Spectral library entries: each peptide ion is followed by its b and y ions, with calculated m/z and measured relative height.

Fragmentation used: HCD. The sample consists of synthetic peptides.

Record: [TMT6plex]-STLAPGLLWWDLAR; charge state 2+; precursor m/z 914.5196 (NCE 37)
175.12 500 y1
246.16 80 y2
317.20 320 b1
359.24 799 y3
418.25 519 b2
474.27 100 y4
531.33 749 b3
602.37 949 b4
660.35 80 y5
699.42 30 b5
756.45 200 b6
846.43 120 y6
869.53 280 b7
959.51 110 y7
982.61 340 b8
1072.59 40 y8
1129.62 130 y9
1168.69 90 b9
1226.67 999 y10
1297.71 310 y11
1410.79 160 y12
1469.80 80 b11
1511.84 140 y13

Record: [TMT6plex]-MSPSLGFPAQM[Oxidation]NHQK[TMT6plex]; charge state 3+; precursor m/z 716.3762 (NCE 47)
321.20 180 y3++
361.21 869 b1
376.28 999 y1
378.22 40 y4++
448.24 999 b2
504.33 779 y2
545.30 30 b3
632.33 629 b4
641.39 190 y3
745.41 270 b5
755.44 80 y4
802.43 679 b6
949.50 190 b7
1046.55 20 b8
1117.59 30 b9

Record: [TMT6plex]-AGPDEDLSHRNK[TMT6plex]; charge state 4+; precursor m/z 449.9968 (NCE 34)
290.84 30 y5+++
301.21 110 b1
323.71 60 y3++
328.54 40 y6+++
358.23 999 b2
366.88 50 y7+++
376.28 50 y1
392.24 200 y4++
409.89 20 y8+++
435.76 869 y5++
480.59 50 y10+++
490.32 30 y2
492.30 649 y6++
549.81 699 y7++
570.31 559 b4
614.34 320 y8++
654.33 20 b10++
671.85 220 y9++
699.35 110 b5
814.38 200 b6

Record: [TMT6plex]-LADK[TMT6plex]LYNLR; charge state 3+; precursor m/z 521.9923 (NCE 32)
175.12 509 y1
288.20 50 y2
343.25 110 b1
402.25 30 y3
414.29 70 b2
443.79 270 b4++
500.33 599 b5++
518.33 999 y6++
529.32 480 b3
565.31 40 y4
575.84 80 y7++
581.87 420 b6++
611.36 370 y8++
638.89 979 b7++
678.39 40 y5
695.43 539 b8++

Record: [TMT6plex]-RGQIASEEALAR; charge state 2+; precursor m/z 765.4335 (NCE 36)
175.12 999 y1
246.16 110 y2
359.24 70 y3
386.27 360 b1
421.76 20 b6++
430.28 569 y4
443.29 50 b2
486.28 170 b7++
550.80 709 b8++
559.32 320 y5
571.35 70 b3
586.32 899 b9++
642.86 470 b10++
678.38 360 b11++
684.44 40 b4
688.36 110 y6
755.47 50 b5
775.39 110 y7
846.43 140 y8
959.52 70 y9
971.55 170 b7
1087.57 40 y10
1100.59 280 b8
1144.60 460 y11
1171.63 140 b9
1284.71 80 b10
1355.75 200 b11

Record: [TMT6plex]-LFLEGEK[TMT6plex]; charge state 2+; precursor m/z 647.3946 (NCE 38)
343.25 999 b1
376.28 589 y1
490.32 799 b2
505.32 120 y2
562.34 779 y3
603.41 340 b3
691.38 480 y4
732.45 380 b4
789.47 50 b5
804.47 490 y5
918.51 150 b6
951.53 430 y6

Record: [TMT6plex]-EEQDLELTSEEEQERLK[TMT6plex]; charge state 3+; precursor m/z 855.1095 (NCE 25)
323.23 589 y3++
359.21 220 b1
376.28 430 y1
387.76 60 y4++
451.78 430 y5++
488.26 270 b2
489.36 190 y2
516.31 549 y6++
580.83 490 y7++
616.31 100 b3
688.86 110 y9++
731.34 799 b4
795.93 340 y11++
844.42 140 b5
860.45 80 y12++
916.99 999 y13++
974.51 220 y14++
1037.98 130 b15++
1038.54 340 y15++
1103.06 220 y16++
1187.60 90 b8
1403.67 130 b10
1532.72 90 b11

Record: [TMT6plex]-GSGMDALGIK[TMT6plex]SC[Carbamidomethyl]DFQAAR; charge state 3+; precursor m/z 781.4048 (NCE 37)
175.12 639 y1
246.16 60 y2
287.19 90 b1
317.19 80 y3
374.22 90 b2
431.25 50 b3
445.25 70 y4
562.29 90 b4
592.32 959 y5
656.34 130 y9++
677.31 999 b5
694.90 270 b10++
707.35 80 y6
712.88 90 y10++
738.42 70 b11++
741.39 200 y11++
748.35 470 b6
797.93 90 y12++
818.43 60 b12++
833.45 669 y13++
861.43 170 b7
867.38 80 y7
875.95 739 b13++
890.96 60 y14++
918.46 270 b8
949.48 120 b14++
954.41 220 y8
985.00 50 y16++
1013.51 100 b15++
1028.51 60 y17++
1031.54 90 b9
1049.03 110 b16++
1084.55 120 b17++
1311.67 50 y9
1481.77 50 y11

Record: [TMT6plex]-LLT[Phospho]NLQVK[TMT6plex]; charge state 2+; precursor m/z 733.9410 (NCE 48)
343.25 999 b1
376.28 729 y1
456.34 270 b2
475.34 320 y2
603.40 120 y3
716.49 90 y4
830.53 40 y5

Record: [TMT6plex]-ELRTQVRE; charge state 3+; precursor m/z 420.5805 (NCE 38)
148.06 90 y1
304.16 120 y2
314.70 210 b3++
359.21 999 b1
365.23 100 b4++
394.72 40 y6++
403.23 310 y3
429.26 509 b5++
451.26 749 y7++
472.30 290 b2
478.79 210 b6++
531.29 310 y4
632.34 420 y5

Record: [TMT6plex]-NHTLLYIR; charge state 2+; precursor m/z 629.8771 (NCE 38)
175.12 999 y1
288.20 60 y2
344.21 260 b1
348.21 360 b4++
404.75 380 b5++
451.27 60 y3
481.27 150 b2
486.28 70 b6++
564.35 50 y4
582.32 140 b3
677.43 120 y5
695.40 210 b4
778.48 150 y6
808.49 280 b5
915.54 170 y7
971.55 160 b6

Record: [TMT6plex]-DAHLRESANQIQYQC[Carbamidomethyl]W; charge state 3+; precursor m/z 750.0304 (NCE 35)
205.10 220 y1
277.15 10 b3++
345.20 170 b1
365.13 430 y2
411.74 40 b5++
416.23 50 b2
476.26 30 b6++
493.19 20 y3
519.78 30 b7++
553.29 40 b3
555.30 50 b8++
612.32 300 b9++
666.38 20 b4
676.35 999 b10++
732.89 330 b11++
796.92 500 b12++
878.45 70 b13++
942.48 60 b14++
1223.63 20 b9
1351.69 20 b10
1464.78 10 b11

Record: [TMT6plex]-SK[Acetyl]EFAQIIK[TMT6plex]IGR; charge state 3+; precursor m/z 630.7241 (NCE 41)
175.12 400 y1
232.14 180 y2
308.68 170 b3++
317.20 140 b1
345.22 210 y3
351.74 50 y4++
382.21 160 b4++
408.29 50 y5++
417.73 90 b5++
464.83 70 y6++
487.31 410 b2
528.86 70 y7++
564.38 80 y8++
616.35 999 b3
637.91 190 y9++
702.48 200 y4
763.42 559 b4
773.47 190 b9++
787.48 110 y11++
815.57 240 y5
834.46 410 b5
858.53 280 b11++
928.65 210 y6
962.51 430 b6
1056.71 200 y7
1075.60 140 b7
1127.75 180 y8
1188.68 60 b8
1274.81 80 y9
1403.86 70 y10